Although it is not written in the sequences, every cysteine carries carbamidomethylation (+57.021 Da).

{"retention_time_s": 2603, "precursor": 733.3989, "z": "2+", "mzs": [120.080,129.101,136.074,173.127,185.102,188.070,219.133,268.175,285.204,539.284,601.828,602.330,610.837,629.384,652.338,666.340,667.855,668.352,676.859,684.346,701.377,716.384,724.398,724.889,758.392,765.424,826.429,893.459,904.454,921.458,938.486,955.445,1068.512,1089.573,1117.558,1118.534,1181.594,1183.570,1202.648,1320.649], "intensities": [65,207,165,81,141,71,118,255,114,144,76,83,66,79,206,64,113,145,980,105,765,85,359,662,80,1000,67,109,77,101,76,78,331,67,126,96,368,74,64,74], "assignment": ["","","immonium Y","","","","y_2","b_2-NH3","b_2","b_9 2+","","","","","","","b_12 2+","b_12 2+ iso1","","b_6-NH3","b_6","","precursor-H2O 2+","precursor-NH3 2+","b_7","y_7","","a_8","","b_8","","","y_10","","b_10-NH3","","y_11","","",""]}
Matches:
  KRLGMDGYRGISL [0.99]
PTMs: none; Formula: C63H108N20O18S; Mass error: -2.6 ppm; Intensity explained: 64%; Bond coverage: 8 of 12; Observed mass: 1464.783 Da

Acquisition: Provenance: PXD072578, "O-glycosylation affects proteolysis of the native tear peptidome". The biological material was derived from Homo sapiens. Conditions of this sample: material: tear fluid; extract: endogenous peptides (10 kDa filtrate). No enzymatic digestion preceded the measurement of these peptides. Acquisition: HCD on Orbitrap Eclipse.